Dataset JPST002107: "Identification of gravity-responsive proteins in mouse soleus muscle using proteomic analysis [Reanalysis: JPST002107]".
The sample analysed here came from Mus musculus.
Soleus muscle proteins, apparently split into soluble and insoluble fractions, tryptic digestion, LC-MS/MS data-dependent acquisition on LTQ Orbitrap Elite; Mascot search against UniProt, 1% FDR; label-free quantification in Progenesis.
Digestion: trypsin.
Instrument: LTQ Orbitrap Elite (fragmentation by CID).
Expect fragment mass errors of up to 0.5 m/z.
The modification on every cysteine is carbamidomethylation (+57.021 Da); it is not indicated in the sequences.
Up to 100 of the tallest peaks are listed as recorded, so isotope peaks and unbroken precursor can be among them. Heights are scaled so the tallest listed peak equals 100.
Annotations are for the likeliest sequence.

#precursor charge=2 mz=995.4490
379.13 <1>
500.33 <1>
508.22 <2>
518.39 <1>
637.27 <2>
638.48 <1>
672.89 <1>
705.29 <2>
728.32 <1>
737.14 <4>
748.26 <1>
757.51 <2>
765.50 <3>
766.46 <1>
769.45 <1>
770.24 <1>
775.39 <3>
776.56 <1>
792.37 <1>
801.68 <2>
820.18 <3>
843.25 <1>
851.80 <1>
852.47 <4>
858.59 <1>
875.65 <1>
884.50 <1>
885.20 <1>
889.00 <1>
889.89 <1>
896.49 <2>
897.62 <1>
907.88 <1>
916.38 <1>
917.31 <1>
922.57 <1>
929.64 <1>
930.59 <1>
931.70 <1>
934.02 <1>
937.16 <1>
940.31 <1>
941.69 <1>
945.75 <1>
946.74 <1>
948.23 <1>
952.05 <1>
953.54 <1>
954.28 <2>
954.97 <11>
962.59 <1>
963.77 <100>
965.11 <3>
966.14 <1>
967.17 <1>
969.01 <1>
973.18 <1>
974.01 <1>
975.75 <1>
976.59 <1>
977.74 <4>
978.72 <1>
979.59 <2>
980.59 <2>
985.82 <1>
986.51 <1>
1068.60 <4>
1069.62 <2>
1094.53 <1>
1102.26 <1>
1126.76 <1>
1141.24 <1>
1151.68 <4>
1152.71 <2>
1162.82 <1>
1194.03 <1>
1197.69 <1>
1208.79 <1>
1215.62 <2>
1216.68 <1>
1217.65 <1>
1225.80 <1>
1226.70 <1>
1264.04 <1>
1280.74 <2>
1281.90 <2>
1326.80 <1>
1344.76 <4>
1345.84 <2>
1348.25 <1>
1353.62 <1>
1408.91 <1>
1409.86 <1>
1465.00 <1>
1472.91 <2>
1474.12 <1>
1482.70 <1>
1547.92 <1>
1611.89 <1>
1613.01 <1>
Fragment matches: 637.27 y5, 765.50 y6, 896.49 y7, 1068.60 y9, 1215.62 y10, 1344.76 y11, 737.14 y12^2, 775.39 b7, 766.46 y6 M+1, 776.56 b7 M+1, 897.62 y7 M+1, 1069.62 y9 M+1, 1216.68 y10 M+1, 1345.84 y11 M+1
Suggested sequence: SAETEKEM(+15.99)ATMKEEFGR
Confidence: probable
Alternatives: n/a
PTMs: oxidation on M8; Chemical formula: C81H132N22O32S2; Theoretical neutral mass: 1988.8819 Da; Intensity explained: 14%; From protein: Myosin-7 (Myh7, Q91Z83); Protein's organism: Mus musculus; Observed mass: 1988.883 Da; Residues whose order the peaks leave open: S1-E5, A9-T10, E13-R17